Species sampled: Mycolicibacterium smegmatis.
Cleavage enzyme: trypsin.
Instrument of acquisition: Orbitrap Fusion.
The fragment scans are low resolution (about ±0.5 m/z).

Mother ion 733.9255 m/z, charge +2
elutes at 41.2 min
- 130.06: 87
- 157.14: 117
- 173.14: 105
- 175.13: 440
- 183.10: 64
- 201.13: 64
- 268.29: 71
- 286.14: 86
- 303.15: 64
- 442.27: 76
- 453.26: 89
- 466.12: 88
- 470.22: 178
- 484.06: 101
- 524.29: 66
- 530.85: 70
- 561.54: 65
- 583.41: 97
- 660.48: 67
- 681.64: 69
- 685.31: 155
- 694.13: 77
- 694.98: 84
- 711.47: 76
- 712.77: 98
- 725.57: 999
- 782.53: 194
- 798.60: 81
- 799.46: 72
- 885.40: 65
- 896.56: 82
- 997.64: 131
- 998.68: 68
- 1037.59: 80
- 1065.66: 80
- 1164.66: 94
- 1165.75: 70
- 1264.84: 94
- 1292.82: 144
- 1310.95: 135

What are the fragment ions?
  157.14 y1-18
  175.13 y1
  286.14 y2-17
  303.15 y2
  442.27 a4
  453.26 b4-17
  470.22 b4
  484.06 b9^2
  583.41 b5
  685.31 y6
  711.47 b6
  782.53 b7
  997.64 y9
  998.68 y9 13C
  1037.59 a10
  1065.66 b10
  1164.66 b11
  1165.75 b11 13C
  1264.84 a12
  1292.82 b12
  1310.95 y12

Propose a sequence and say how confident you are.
{"RALELQAPSVVQR": "99%"}

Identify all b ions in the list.
b4, b5, b6, b7, b9, b10, b11 and b12.

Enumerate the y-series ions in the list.
y1, y2, y6, y9 and y12.

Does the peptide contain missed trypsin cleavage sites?
Cleavage was missed after R1, for a total of 1.

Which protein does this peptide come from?
ATP synthase subunit alpha (atpA, A0R202), residues 130 to 142.